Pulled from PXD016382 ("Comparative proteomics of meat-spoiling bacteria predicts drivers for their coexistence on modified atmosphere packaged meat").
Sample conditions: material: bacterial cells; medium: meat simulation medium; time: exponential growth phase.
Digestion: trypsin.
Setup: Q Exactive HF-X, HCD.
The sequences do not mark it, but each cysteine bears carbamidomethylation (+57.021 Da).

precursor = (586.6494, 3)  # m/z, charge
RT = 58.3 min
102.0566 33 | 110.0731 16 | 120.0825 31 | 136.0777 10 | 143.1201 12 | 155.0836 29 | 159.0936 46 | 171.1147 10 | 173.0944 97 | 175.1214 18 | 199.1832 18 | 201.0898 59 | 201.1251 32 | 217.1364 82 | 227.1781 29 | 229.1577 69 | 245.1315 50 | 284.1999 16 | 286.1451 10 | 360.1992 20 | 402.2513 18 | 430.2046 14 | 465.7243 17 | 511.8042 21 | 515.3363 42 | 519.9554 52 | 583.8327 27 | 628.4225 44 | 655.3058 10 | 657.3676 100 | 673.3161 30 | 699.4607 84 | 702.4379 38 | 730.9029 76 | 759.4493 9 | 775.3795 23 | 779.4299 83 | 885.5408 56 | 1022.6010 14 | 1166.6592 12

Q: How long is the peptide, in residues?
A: It contains 15 residues.

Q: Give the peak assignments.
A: 657.3676 is y(11)++, 173.0944 is a(2), 699.4607 is y(6), 779.4299 is y(13)++, 217.1364 is internal PF-CO, 730.9029 is y(12)++, 201.0898 is b(2), 885.5408 is y(7), 519.9554 is y(13)+++, 245.1315 is internal PF, 159.0936 is Imm-W, 628.4225 is y(5), 515.3363 is y(4), 102.0566 is Imm-E, 120.0825 is Imm-F, 673.3161 is internal PFFGSH, 227.1781 is internal II, 583.8327 is y(10)++, 511.8042 is y(8)++, 402.2513 is y(3), 175.1214 is y(1), 199.1832 is internal II-CO, 110.0731 is Imm-H, 1022.6010 is y(8), 1166.6592 is y(10)

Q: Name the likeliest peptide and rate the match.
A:
- AEPFFGSHWAIINLR, 0.99